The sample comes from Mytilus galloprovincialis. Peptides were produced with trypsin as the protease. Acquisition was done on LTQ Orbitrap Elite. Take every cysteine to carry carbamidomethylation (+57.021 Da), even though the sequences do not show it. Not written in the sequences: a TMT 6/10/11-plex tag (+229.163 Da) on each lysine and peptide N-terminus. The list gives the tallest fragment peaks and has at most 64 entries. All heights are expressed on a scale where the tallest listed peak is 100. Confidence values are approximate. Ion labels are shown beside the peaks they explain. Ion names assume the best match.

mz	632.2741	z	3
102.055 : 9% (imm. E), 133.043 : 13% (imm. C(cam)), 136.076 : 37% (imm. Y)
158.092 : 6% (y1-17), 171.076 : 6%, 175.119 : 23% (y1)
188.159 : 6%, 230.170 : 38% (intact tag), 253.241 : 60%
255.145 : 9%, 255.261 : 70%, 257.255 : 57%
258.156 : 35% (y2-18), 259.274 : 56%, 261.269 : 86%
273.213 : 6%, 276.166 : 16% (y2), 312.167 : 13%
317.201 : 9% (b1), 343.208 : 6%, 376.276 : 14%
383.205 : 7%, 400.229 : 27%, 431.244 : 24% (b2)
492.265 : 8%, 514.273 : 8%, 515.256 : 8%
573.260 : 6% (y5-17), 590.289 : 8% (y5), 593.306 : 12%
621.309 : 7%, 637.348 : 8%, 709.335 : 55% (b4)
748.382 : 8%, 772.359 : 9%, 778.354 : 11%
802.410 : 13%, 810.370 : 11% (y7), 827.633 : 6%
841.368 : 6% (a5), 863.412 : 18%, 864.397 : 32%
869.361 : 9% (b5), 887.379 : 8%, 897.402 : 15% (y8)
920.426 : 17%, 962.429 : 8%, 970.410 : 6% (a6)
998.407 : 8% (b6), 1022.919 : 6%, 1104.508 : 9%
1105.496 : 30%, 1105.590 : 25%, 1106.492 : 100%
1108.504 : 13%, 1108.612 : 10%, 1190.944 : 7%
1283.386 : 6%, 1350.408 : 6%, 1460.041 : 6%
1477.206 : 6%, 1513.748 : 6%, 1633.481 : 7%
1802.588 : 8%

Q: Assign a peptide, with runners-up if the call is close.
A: SNYDCESGYQADTR
ID confidence: confident
Other contenders: none
Probable co-eluting peptide: FDEEGGPQR [z=2] - 400.229 = y3; 492.265 = b2; 514.273 = y5; 621.309 = b3; 772.359 = y7; 864.397 = b6; 887.379 = y8